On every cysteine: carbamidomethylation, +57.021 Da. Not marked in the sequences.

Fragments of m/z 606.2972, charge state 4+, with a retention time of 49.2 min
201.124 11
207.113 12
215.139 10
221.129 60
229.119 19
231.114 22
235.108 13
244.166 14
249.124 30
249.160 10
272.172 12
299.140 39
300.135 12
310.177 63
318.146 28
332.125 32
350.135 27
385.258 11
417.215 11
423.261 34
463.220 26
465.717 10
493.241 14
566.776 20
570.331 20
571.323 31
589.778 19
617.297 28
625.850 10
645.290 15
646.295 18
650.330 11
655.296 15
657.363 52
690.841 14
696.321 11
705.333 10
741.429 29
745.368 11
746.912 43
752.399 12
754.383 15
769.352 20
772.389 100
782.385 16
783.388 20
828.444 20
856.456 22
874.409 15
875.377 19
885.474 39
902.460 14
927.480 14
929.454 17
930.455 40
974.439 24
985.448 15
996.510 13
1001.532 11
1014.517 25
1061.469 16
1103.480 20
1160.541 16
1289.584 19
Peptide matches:
- FTSVNDKRN[+0.9840]DMVEIDSFLYK: 0.55
- FTSVN[+0.9840]DKRNDMVEIDSFLYK: 0.40
Observed mass: 2421.160 Da
Marked peaks (top candidate):
internal VE-CO: 201.124
internal SF-CO: 207.113
a2: 221.129
internal VE: 229.119
b2-H2O: 231.114
internal SF: 235.108
b2: 249.124
y2: 310.177
b3-H2O: 318.146
internal DSF-H2O: 332.125
internal DSF: 350.135
b4-H2O: 417.215
y3: 423.261
internal IDSF: 463.220
y4: 570.331
b10++: 589.778
b11++: 655.296
y5: 657.363
b12-NH3++: 696.321
y6-H2O: 754.383
b13++: 769.352
y6: 772.389
b15-H2O++: 874.409
y7: 885.474
y8-H2O: 996.510
y8: 1014.517
b10-H2O: 1160.541

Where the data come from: Biological source: Galleria mellonella. Sample details: material: saliva; time: larva; medium: beeswax. Proteolytic enzyme: trypsin. Spectra from Q Exactive HF.